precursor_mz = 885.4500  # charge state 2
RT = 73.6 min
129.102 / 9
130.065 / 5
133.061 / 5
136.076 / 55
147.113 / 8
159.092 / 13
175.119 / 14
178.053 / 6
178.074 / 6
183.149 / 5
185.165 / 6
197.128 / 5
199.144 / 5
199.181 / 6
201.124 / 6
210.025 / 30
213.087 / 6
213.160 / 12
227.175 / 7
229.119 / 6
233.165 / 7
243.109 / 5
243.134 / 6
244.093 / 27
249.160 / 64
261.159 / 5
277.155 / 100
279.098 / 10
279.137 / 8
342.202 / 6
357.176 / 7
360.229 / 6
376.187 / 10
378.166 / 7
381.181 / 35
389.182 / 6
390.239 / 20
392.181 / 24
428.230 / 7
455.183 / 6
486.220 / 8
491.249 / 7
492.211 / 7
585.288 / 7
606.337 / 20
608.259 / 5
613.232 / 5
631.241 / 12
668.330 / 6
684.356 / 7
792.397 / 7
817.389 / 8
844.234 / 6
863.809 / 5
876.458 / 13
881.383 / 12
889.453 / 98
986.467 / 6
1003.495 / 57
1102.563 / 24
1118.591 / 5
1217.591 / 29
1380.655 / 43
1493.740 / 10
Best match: YLIYDVNPGEGFNLR
Assignment confidence: 99%
Chemical formula: C82H120N20O24 | Calculated mass: 1768.8784 Da | Mass error: +4.0 ppm | Organism: Porites lobata | Residues the ladder does not order: Y1-L2, G9-E10, G11-L14
Peak labels: 175.119 -> y1, 606.337 -> y5, 792.397 -> y7, 889.453 -> y8, 1003.495 -> y9, 1102.563 -> y10, 1217.591 -> y11, 1380.655 -> y12, 1493.740 -> y13, 277.155 -> b2, 390.239 -> b3, 668.330 -> b5, 986.467 -> y9-NH3, 249.160 -> a2, 199.181 -> int(LI-CO), 227.175 -> int(LI), 244.093 -> int(GEG), 279.098 -> int(YD), 378.166 -> int(YDV), 392.181 -> int(IYD), 491.249 -> int(IYDV), 492.211 -> int(YDVN), 136.076 -> immonium Y

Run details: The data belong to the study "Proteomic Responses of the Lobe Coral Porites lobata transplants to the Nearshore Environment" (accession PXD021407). The biological source of the sample is Porites lobata. Sample conditions: material: coral fragment; extract: host S9 post-mitochondrial protein fraction, tryptic digest. Proteins were cut into peptides with trypsin. Spectra were acquired by HCD fragmentation; the instrument was Q Exactive.